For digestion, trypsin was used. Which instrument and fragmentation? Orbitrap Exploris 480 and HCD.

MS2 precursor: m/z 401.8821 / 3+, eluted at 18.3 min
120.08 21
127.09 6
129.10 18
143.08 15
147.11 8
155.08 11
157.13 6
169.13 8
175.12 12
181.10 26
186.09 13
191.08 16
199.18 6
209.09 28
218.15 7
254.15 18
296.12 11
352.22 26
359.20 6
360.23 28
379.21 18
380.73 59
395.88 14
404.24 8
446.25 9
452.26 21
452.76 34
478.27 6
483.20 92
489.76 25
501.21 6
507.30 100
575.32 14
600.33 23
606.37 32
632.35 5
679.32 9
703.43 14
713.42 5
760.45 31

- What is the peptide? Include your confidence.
  QPSMGPVFGRK
Estimated confidence: 99%

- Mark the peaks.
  {"120.08": "imm(F)", "127.09": "int(GP-CO)", "129.10": "y1-H2O", "147.11": "y1", "155.08": "int(GP)", "209.09": "b2-NH3", "254.15": "y4^2+", "296.12": "b3-NH3", "352.22": "y6^2+", "359.20": "y10^3+", "360.23": "y3", "380.73": "y7^2+", "395.88": "precursor-H2O^3+", "446.25": "y8^2+", "483.20": "b5-H2O", "489.76": "y9^2+", "501.21": "b5", "507.30": "y4", "606.37": "y5", "679.32": "b7-H2O", "703.43": "y6", "760.45": "y7"}